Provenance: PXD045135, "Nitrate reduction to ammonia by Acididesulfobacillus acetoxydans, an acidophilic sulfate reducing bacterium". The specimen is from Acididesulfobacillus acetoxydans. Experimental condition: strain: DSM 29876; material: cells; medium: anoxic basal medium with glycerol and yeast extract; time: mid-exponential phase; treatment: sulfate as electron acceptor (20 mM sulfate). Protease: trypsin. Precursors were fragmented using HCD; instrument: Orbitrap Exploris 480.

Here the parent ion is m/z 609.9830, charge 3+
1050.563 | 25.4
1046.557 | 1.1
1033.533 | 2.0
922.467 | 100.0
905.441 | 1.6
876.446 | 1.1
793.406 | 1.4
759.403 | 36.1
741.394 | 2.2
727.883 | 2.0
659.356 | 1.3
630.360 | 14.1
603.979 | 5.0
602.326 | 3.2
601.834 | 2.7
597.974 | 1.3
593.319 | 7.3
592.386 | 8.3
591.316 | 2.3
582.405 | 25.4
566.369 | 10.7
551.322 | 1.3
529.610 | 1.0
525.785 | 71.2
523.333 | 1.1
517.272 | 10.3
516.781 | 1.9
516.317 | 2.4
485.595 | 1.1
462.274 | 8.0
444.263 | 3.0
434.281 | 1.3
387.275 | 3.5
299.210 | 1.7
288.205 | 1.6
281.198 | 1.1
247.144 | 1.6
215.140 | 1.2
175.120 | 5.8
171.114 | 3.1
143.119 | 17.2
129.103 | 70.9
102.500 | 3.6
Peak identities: 129.103 (y1-18); 603.979 (parent-18^3+); 727.883 (y12^2+); 793.406 (y13^2+); 659.356 (y11^2+); 215.140 (a2)
Best hit: ELMHETDEEIARKVK
Confidence: 0.60
Precursor neutral mass: 1826.927 Da
Likely interfering peptide: GIKYENEVIR [z=2] - 171.114 (b2); 175.120 (y1); 288.205 (y2); 299.210 (b3); 462.274 (b4); 516.317 (y4); 591.316 (b5); 630.360 (y5); 759.403 (y6); 922.467 (y7); 1046.557 (b9); 1050.563 (y8)